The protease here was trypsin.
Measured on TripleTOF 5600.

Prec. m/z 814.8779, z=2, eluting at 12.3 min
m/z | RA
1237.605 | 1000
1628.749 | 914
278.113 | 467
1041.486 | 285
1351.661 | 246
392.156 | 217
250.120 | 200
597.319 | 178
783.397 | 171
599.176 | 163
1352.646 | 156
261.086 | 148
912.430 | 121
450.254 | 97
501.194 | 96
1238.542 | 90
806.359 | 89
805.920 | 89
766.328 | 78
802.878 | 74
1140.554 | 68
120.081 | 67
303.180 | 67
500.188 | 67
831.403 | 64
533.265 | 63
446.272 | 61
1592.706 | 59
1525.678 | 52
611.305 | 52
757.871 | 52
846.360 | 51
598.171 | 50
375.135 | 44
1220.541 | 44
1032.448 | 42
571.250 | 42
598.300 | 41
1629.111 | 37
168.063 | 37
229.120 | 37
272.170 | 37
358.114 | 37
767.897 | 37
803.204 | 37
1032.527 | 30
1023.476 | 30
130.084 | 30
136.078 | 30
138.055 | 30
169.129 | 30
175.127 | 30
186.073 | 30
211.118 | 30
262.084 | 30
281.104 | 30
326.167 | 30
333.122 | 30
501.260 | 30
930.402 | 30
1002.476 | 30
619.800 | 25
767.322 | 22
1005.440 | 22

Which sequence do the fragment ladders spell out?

The precursor appears at m/z 814.8779 with charge 2+; its neutral mass is 1627.741 Da.

Starting from water plus a proton (19.018), the y series reads from the C-terminus:
y2 303.180: +284.162 = maybe Q + R; order not shown
y3 450.254: +147.074 = F
y4 597.319: +147.065 = F
y5 783.397: +186.078 = W
y6 912.430: +129.033 = E
y7 1041.486: +129.056 = E
y8 1140.554: +99.068 = V
y9 1237.605: +97.051 = P
y10 1351.661: +114.056 = N
Last y ion to MH+: 277.09 = maybe N + Y; order not shown

b-ion ladder, read starting at the N-terminus, from a single proton (1.007):
b2 278.113: +277.106 = maybe N + Y; order not shown
b3 392.156: +114.043 = N
b? 846.360: +454.204 = a gap, left open
b? 1032.448: +186.088 = W

Result: <277.106>NPVEEWFF<284.162>, incomplete where a mass is shown.

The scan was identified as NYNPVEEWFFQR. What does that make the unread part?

277.106 = NY (calculated 277.106)
284.162 = QR (calculated 284.160)
Its calculated mass is 1627.742 Da, and the precursor gives 1627.741.

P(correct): 0.99
Ions assigned: y2 at 303.18, y3 at 450.25, y4 at 597.32, y5 at 783.40, y6 at 912.43, y7 at 1041.49, y8 at 1140.55, y9 at 1237.61, y10 at 1351.66, y11++ at 757.87, b2 at 278.11, b3 at 392.16, b7 at 846.36, b8 at 1032.45, y7-H2O at 1023.48, b2-NH3 at 261.09, b3-NH3 at 375.14, b5-NH3 at 571.25, a2 at 250.12, precursor-NH3++ at 806.36, precursor at 1628.75, int. VE at 229.12, imm(F) at 120.08, imm(Y) at 136.08